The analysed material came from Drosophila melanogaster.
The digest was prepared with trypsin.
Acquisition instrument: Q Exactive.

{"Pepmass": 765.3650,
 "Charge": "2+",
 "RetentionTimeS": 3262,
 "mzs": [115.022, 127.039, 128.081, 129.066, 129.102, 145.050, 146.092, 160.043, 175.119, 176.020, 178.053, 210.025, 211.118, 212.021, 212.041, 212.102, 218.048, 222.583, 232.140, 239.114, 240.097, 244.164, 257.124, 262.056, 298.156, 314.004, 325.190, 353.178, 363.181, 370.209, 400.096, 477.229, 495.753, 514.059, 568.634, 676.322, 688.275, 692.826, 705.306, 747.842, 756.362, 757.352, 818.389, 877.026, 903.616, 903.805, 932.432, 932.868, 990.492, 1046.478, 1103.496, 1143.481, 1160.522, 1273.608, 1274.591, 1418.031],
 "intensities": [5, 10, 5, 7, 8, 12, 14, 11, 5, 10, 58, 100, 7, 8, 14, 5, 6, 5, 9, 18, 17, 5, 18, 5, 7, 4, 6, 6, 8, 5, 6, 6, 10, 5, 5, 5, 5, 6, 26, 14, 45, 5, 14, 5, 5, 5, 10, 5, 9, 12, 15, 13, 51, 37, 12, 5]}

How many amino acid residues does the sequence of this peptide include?
Number of residues: 14.

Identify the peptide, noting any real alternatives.
QQIGGNNLNNNMGR (firm)

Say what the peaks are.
{"y(1)": 175.119, "y(2)": 232.140, "b(2)-H2O": 239.114, "b(2)-NH3": 240.097, "b(2)": 257.124, "b(3)-NH3": 353.178, "y(3)": 363.181, "b(3)": 370.209, "y(4)": 477.229, "y(6)-NH3": 688.275, "y(13)-NH3 2+": 692.826, "y(6)": 705.306, "parent-H2O 2+": 756.362, "y(7)": 818.389, "y(8)": 932.432, "y(9)": 1046.478, "y(10)": 1103.496, "y(11)-NH3": 1143.481, "y(11)": 1160.522, "y(12)": 1273.608}

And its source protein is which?
Rasputin (rin, Q9NH72), residues 591 to 604.

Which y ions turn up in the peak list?
y1, y2, y3, y4, y6, y7, y8, y9, y10, y11 and y12.

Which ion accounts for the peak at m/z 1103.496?
m/z 1103.496 is identified as y(10), representing the last 10 residues (GNNLNNNMGR), charge 1+.